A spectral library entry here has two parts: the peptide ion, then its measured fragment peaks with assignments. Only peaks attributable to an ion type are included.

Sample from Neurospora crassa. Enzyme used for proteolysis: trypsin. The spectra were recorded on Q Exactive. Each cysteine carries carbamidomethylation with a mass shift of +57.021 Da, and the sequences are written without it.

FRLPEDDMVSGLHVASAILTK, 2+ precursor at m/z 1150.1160
<pre>
"110.072","864" "imm. H"
"129.103","645" "y1-18"
"130.087","327" "y1-17"
"147.113","604" "y1"
"240.135","292" "int SGL-18"
"248.161","242" "y2"
"254.150","288" "int SAI-18"
"258.146","399" "int SGL"
"272.161","165" "int SAI"
"287.151","305" "b2-17"
"343.199","196" "int ASAI"
"361.245","175" "y3"
"703.434","167" "y7"
"749.361","999" "b13(2+)"
"758.384","534" "b6"
"798.897","428" "b14(2+)"
"834.412","589" "b15(2+)"
"868.923","760" "b16-18(2+)"
"873.405","439" "b7"
"877.928","319" "b16(2+)"
"904.445","642" "b17-18(2+)"
"913.450","299" "b17(2+)"
"1103.518","217" "b9"
"1360.662","581" "b12"
</pre>
Confidence in the match: 0.99

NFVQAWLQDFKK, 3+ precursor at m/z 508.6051
<pre>
"101.072","116" "imm. Q"
"120.081","999" "imm. F"
"129.103","746" "y1-18"
"130.087","143" "y1-17"
"147.113","187" "y1"
"159.092","435" "imm. W"
"172.108","58" "int QA-28"
"200.103","65" "int QA"
"228.135","180" "int VQ"
"230.131","52" "int AW-28"
"234.124","515" "a2"
"244.093","64" "int QD"
"258.125","93" "int AW"
"262.120","122" "b2"
"275.206","118" "y2"
"276.171","140" "int FK"
"299.172","81" "int VQA"
"357.178","91" "int LQD"
"422.278","157" "y3"
"537.304","130" "y4"
"573.309","58" "y9-18(2+)"
"573.804","118" "y9-17(2+)"
"647.349","72" "y5-18"
"665.362","143" "y5"
"778.448","207" "y6"
"964.528","126" "y7"
"1035.564","127" "y8"
</pre>
Confidence in the match: 0.99

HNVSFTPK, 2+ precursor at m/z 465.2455
<pre>
"110.072","999" "imm. H"
"120.081","214" "imm. F"
"129.103","891" "y1-18"
"130.087","168" "y1-17"
"147.113","286" "y1"
"186.124","70" "int NV-28"
"214.119","70" "int NV"
"226.155","120" "y2-18"
"227.138","26" "y2-17"
"235.083","70" "b2-17"
"244.166","511" "y2"
"252.110","319" "b2"
"333.168","88" "b3-18"
"351.175","79" "b3"
"420.200","36" "b4-18"
"438.208","36" "b4"
"567.264","30" "b5-18"
"585.284","25" "b5"
"668.313","36" "b6-18"
"792.426","35" "y7"
</pre>
Confidence in the match: 0.99

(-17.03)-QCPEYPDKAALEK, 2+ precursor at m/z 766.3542
<pre>
"129.102","783" "y1-18"
"130.086","273" "y1-17"
"136.076","245" "imm. Y"
"147.113","506" "y1"
"244.075","129" "a2"
"258.144","374" "y2-18"
"272.070","286" "b2"
"276.156","132" "y2"
"341.181","322" "int PDK"
"369.123","214" "b3"
"390.165","318" "int PEY"
"460.275","204" "y4"
"483.256","230" "int PDKAA"
"498.165","284" "b4"
"531.312","87" "y5"
"596.337","327" "int PDKAAL"
"630.819","80" "y11(2+)"
"659.410","226" "y6"
"871.488","999" "y8"
</pre>
Confidence in the match: 0.99

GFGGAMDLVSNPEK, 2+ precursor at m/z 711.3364
<pre>
"104.053","115" "imm. M"
"120.081","999" "imm. F"
"129.103","418" "y1-18"
"130.087","103" "y1-17"
"147.113","258" "y1"
"177.103","937" "a2"
"186.088","155" "int GGA"
"199.108","121" "int PE-28"
"201.123","197" "int DL-28"
"202.083","59" "int SN"
"205.098","278" "b2"
"213.160","57" "int LV"
"227.103","253" "int PE"
"229.118","85" "int DL"
"234.124","65" "a3"
"247.075","90" "int MD"
"258.146","64" "y2-18"
"262.120","179" "b3"
"276.156","82" "y2"
"355.199","79" "y3-18"
"360.159","69" "int MDL"
"362.182","175" "a5"
"373.209","728" "y3"
"390.176","61" "b5"
"470.222","93" "y4-17"
"487.254","152" "y4"
"557.255","69" "y5-17"
"574.284","385" "y5"
"673.353","230" "y6"
"786.436","154" "y7"
"901.465","252" "y8"
"1032.505","143" "y9"
</pre>
Confidence in the match: 0.99